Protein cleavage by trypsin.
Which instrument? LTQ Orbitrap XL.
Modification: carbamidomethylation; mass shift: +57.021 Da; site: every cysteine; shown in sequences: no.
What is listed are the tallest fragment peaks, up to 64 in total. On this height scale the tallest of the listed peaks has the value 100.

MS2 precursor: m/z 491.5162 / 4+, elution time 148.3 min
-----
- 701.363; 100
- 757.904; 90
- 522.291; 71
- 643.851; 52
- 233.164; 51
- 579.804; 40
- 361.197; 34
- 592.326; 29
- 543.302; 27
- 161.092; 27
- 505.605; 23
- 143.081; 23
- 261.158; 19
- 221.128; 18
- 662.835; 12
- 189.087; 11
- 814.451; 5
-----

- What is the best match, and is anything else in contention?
  #1 STFLIDKDGVLRQEWR	99%

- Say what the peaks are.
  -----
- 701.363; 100 y11^2
- 757.904; 90 y12^2
- 522.291; 71 y8^2
- 643.851; 52 y10^2
- 233.164; 51 int(FL-CO)
- 579.804; 40 y9^2
- 361.197; 34 y2
- 592.326; 29 y14^3
- 543.302; 27 y13^3
- 161.092; 27 a2
- 505.605; 23 y12^3
- 143.081; 23 unknown
- 261.158; 19 int(FL)
- 221.128; 18 unknown
- 662.835; 12 unknown
- 189.087; 11 b2
- 814.451; 5 y13^2
-----

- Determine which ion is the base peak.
  m/z 701.363 is assigned as y11^2, that is, the last 11 residues (DKDGVLRQEWR), charge 2+.